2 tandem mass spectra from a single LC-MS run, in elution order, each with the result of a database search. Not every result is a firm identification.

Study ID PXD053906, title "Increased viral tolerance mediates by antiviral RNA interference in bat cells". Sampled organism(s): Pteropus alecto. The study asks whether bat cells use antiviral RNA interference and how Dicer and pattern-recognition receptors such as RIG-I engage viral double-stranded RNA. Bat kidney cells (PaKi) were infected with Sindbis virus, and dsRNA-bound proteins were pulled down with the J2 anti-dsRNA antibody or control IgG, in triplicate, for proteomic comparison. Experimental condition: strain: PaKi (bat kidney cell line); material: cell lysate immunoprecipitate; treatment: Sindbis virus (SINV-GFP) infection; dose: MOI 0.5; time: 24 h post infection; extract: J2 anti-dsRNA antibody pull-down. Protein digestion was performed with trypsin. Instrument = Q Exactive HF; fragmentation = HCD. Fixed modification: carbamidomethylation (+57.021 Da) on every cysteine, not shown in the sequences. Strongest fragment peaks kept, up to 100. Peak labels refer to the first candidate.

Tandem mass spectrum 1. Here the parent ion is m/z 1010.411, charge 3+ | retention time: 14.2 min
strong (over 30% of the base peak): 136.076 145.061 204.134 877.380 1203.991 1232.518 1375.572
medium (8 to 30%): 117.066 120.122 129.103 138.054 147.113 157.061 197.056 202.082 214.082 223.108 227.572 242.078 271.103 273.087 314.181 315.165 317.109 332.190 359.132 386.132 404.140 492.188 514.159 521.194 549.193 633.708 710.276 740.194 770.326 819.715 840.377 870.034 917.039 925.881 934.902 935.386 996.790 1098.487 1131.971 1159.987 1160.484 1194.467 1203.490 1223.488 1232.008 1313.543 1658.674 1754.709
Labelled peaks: 117.066: a2, 129.103: y1-H2O, 136.076: immonium Y, 145.061: b2, 147.113: y1, 202.082: b3, 204.134: y2, 314.181: y3-H2O, 315.165: y3-NH3, 317.109: b4, 332.190: y3, 386.132: b5-H2O, 404.140: b5, 549.193: b6-H2O, 840.377: y9, 877.380: y20 2+, 925.881: y21-NH3 2+, 1098.487: y13, 1159.987: y26 2+, 1160.484: y26 2+ M+1, 1203.490: y27 2+, 1203.991: y27 2+ M+1, 1223.488: y28-NH3 2+, 1232.008: y28 2+, 1232.518: y28 2+ M+1, 1313.543: y29 2+, 1375.572: y16
Likeliest peptide: SGGN(+0.98)SYGSGGSSYNPGSHGGYGGGSGGGSSYQGK [90%]
Species: Pteropus alecto
Stretches of unproven order: S1-G2, G9-N14, P15-H18, G19-Y21, G22-S25, G26-Y31

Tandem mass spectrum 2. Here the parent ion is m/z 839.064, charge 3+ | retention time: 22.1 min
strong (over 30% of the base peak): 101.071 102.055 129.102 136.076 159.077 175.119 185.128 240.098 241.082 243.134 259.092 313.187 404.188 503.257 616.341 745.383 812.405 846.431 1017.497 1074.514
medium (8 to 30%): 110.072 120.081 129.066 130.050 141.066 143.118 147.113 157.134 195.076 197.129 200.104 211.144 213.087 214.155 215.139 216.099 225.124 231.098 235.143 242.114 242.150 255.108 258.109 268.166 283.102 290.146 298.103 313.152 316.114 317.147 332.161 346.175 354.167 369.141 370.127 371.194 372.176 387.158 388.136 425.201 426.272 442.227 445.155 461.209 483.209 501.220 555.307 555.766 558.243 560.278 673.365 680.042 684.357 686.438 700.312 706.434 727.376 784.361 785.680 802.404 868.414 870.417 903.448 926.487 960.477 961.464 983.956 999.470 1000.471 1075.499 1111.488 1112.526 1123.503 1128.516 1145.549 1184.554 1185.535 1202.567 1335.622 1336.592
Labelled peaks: -
Likeliest peptide: unidentified